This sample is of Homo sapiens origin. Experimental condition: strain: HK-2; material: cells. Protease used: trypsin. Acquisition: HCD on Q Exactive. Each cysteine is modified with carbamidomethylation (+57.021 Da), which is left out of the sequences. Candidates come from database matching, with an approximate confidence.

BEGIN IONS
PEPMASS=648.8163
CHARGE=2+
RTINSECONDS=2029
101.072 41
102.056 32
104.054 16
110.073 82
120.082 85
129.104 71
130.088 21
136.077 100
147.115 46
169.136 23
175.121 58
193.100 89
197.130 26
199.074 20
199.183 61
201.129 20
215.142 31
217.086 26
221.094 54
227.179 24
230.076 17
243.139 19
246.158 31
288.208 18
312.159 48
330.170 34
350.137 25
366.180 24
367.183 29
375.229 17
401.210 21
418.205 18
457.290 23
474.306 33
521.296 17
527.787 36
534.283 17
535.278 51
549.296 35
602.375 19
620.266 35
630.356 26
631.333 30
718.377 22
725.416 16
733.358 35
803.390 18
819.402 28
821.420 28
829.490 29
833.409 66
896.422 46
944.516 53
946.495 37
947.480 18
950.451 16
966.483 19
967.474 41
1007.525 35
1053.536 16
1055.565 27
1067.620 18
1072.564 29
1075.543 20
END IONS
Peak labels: 175.121: y1, 246.158: y2, 418.205: y4, 620.266: y6, 733.358: y7, 367.183: y7(2+), 896.422: y8, 967.474: y9, 217.086: b2, 330.170: b3, 401.210: b4, 950.451: y9-17, 199.074: b2-18, 312.159: b3-18, 136.077: Y immonium
Peptide matches:
1) DTLAYLSDGDAR [0.99]
Modifications: none | Formula: C54H85N15O22 | Backbone bonds with an ion: 8 of 11 | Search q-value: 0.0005 | Protein: ATPase WRNIP1 (WRNIP1, Q96S55) | Specificity: one end was not made by the enzyme | Order taken from the database: D1-T2, S7-D8, G9-D10